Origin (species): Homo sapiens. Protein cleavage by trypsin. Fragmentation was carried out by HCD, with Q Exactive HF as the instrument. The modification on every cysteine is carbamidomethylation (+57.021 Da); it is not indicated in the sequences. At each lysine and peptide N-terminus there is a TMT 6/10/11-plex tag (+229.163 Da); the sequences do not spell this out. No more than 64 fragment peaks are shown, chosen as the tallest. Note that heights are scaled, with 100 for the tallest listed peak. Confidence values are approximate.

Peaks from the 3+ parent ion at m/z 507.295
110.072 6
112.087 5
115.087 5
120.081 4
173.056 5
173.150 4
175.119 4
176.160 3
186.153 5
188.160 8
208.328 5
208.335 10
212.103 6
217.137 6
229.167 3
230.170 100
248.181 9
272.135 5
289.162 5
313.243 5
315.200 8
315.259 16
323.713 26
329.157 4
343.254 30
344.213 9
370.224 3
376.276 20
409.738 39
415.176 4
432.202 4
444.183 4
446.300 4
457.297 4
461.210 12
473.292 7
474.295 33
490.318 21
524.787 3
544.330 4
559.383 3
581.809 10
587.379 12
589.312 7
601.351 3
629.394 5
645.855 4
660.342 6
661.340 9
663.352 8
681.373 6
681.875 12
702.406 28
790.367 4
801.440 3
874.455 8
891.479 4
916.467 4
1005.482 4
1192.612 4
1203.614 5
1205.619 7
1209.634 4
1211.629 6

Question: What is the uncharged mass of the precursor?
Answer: Multiplying (m/z − 1.00728) by 3 gives a neutral mass of 1518.863 Da.

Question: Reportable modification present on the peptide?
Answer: Negative.

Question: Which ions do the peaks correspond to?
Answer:
y1 376.28
y2 490.32
y3^2+ 323.71
y5^2+ 409.74
y8^2+ 589.31
b1 343.25
b2 474.30
b3 587.38
b4 702.41
b6 874.46
y2-NH3 473.29
y3-NH3 629.39
y3-NH3^2+ 315.20
y5-NH3 801.44
y6-NH3 916.47
a1 315.26
a2 446.30
a3 559.38
internal DG 173.06
internal DR 272.14
internal GDR 329.16
internal DGDR 444.18
immonium R-NH3 112.09
tag ion 230.17

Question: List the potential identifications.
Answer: LMLDGDRNK
Match confidence: 99%

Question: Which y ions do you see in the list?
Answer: y1, y2, y3, y5 and y8.

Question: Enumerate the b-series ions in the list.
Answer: b1, b2, b3, b4 and b6.